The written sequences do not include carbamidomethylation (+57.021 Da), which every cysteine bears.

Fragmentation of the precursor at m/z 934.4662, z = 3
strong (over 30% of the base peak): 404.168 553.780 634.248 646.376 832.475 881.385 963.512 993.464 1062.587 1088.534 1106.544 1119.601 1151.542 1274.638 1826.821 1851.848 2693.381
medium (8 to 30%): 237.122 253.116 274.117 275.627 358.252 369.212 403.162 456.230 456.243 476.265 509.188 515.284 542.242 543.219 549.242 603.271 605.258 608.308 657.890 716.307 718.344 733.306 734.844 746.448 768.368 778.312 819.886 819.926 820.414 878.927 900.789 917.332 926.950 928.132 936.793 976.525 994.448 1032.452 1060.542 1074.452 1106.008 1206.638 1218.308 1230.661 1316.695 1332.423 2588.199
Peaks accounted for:
| m/z | ion |
|---|---|
| 476.265 | y4 |
| 646.376 | y6 |
| 832.475 | y8 |
| 963.512 | y9 |
| 1062.587 | y10 |
| 1119.601 | y11 |
| 274.117 | b2 |
| 549.242 | b4 |
| 993.464 | b8 |
| 1106.544 | b9 |
| 1230.661 | y12-H2O |
| 1088.534 | b9-H2O |
Best match: CLFQTTELLVCSTEGVMSVVADITK
Posterior probability: 90%
Molecular formula: C120H201N29O41S3
Precursor mass error: +2.5 ppm
Share of listed intensity explained: 35%
Bond coverage: 10 of 24
Neutral mass: 2800.377 Da

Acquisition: Peptides were generated by digestion with trypsin. The data come from timsTOF Pro.